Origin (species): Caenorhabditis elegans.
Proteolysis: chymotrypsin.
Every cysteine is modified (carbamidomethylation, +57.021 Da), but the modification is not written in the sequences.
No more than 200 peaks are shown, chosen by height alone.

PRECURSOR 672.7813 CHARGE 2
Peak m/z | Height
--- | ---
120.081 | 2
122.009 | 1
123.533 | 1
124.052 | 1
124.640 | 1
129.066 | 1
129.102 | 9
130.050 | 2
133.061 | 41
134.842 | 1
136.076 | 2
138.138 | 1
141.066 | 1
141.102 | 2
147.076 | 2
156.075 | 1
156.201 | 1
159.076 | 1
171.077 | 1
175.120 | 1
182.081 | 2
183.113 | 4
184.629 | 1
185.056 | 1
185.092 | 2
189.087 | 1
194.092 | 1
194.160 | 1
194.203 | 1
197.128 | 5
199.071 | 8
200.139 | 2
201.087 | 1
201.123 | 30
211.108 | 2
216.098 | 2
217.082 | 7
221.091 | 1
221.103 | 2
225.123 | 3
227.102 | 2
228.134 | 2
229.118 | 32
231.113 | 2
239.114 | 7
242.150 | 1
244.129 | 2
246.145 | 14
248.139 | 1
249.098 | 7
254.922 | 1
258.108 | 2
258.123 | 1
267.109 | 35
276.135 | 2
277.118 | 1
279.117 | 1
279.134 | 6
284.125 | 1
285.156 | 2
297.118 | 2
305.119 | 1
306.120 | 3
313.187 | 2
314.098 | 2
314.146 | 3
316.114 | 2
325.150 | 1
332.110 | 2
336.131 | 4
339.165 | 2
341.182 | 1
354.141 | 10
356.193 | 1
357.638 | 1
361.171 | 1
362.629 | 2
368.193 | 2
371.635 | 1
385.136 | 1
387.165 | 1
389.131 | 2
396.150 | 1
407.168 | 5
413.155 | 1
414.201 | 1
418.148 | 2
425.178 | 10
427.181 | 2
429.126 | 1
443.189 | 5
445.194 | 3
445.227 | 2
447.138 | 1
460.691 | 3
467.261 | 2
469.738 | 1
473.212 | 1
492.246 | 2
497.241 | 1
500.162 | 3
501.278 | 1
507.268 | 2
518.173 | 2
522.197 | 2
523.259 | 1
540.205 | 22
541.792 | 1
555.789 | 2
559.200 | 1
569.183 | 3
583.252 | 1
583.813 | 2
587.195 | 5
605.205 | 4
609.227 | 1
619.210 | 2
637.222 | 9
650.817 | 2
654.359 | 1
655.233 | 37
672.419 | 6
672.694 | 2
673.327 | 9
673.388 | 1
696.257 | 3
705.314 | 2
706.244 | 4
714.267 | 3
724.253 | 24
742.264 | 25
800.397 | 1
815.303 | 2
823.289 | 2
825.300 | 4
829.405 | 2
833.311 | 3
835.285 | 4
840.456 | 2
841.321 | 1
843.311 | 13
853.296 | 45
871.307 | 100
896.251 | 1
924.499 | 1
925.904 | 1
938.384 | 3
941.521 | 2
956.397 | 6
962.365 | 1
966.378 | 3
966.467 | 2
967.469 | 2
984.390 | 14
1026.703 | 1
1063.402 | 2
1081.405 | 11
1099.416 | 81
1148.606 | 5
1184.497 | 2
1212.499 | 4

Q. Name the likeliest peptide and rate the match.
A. HESADDSEIDLN
Reliability: 99%
Close rivals: n/a

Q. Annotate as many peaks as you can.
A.
| m/z | ion |
|---|---|
| 133.061 | y1 |
| 141.066 | internal-SA-H2O |
| 159.076 | internal-SA |
| 189.087 | internal-ES-CO |
| 199.071 | internal-ES-H2O |
| 217.082 | internal-ES |
| 228.134 | y2-H2O |
| 229.118 | y2-NH3 |
| 239.114 | a2 |
| 246.145 | y2 |
| 249.098 | b2-H2O |
| 267.109 | b2 |
| 314.098 | internal-DSE-H2O |
| 332.110 | internal-DSE |
| 336.131 | b3-H2O |
| 354.141 | b3 |
| 361.171 | y3 |
| 362.629 | b7-H2O++ |
| 371.635 | b7++ |
| 389.131 | internal-SADD |
| 407.168 | b4-H2O |
| 425.178 | b4 |
| 445.194 | internal-DSEI |
| 447.138 | internal-DDSE |
| 522.197 | b5-H2O |
| 540.205 | b5 |
| 637.222 | b6-H2O |
| 655.233 | b6 |
| 714.267 | a7 |
| 724.253 | b7-H2O |
| 742.264 | b7 |
| 843.311 | a8 |
| 853.296 | b8-H2O |
| 871.307 | b8 |
| 956.397 | a9 |
| 966.378 | b9-H2O |
| 984.390 | b9 |
| 1081.405 | b10-H2O |
| 1099.416 | b10 |
| 1212.499 | b11 |

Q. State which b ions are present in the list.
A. b2, b3, b4, b5, b6, b7, b8, b9, b10 and b11.

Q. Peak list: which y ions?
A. y1, y2 and y3.

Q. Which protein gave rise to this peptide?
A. Sun domain-containing protein 1 (sun-1, Q20924), residues 56 to 67.